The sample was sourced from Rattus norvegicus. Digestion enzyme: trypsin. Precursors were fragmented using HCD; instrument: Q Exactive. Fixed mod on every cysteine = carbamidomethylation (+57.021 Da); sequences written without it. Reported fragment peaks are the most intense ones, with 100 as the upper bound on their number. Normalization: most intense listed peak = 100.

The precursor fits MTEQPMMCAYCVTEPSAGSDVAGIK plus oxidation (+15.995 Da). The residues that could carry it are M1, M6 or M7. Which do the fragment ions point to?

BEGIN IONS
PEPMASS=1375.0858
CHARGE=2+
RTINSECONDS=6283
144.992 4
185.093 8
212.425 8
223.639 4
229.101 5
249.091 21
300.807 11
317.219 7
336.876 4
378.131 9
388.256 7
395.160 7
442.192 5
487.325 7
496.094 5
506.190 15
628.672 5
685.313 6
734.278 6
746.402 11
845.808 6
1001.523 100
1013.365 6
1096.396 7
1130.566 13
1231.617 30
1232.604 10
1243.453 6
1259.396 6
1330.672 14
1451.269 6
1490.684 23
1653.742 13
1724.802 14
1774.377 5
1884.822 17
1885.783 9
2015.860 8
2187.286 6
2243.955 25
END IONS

Putting the modification on M1 matches b2 at 249.091, b4 at 506.190 and y21 at 2243.955; putting it on M6 does not. b2 at 249.091, b4 at 506.190 and y21 at 2243.955: consistent with M1, not with M7. The modified site is M1, giving M[Oxidation]TEQPMMCAYCVTEPSAGSDVAGIK.

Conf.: 0.99
What each peak is:
1001.523,y11
1231.617,y13
2243.955,y21
249.091,b2
1884.822,y18
506.190,b4
1330.672,y14
1724.802,y17
1130.566,y12
746.402,y8
378.131,b3
2015.860,y19
185.093,b2-64
388.256,y4
487.325,y5
317.219,y3
1096.396,b9
734.278,b6
442.192,b4-64
229.101,int. PM